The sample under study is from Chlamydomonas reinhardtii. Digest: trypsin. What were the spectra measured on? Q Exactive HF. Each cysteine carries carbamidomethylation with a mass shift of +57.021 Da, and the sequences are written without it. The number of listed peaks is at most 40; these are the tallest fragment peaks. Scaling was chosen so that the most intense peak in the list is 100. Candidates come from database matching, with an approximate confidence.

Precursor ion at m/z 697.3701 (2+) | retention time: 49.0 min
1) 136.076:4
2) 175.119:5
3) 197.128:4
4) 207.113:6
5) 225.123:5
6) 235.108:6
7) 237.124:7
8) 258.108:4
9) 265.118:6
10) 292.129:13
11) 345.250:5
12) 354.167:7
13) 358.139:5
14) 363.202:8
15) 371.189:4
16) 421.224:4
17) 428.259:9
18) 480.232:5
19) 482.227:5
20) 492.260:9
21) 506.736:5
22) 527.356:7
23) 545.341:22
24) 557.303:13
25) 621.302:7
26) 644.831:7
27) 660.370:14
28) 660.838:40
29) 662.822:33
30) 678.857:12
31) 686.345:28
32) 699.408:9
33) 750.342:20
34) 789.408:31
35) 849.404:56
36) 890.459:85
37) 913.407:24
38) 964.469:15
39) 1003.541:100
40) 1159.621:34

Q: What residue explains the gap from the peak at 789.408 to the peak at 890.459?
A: The residue mass of threonine (T) is 101.048, which matches the gap of 101.051.

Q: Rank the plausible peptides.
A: AYGVLTEDGISLR
Est. probability: 99%
Runners-up: none close

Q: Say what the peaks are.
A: 136.08 (Y immonium), 175.12 (y1), 207.11 (a2), 235.11 (b2), 292.13 (b3), 545.34 (y5), 660.37 (y6), 789.41 (y7), 849.40 (b8), 890.46 (y8), 1003.54 (y9), 1159.62 (y11)

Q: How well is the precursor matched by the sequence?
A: The theoretical value, m/z 697.3697, yields a relative error of +0.5 ppm.

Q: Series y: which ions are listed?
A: y1, y5, y6, y7, y8, y9 and y11.

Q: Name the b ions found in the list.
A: b2, b3 and b8.

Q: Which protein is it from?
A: Peroxiredoxin (thioredoxin peroxidase, Q9FE86), residues 152 to 164; number of other genes with the same peptide: 1.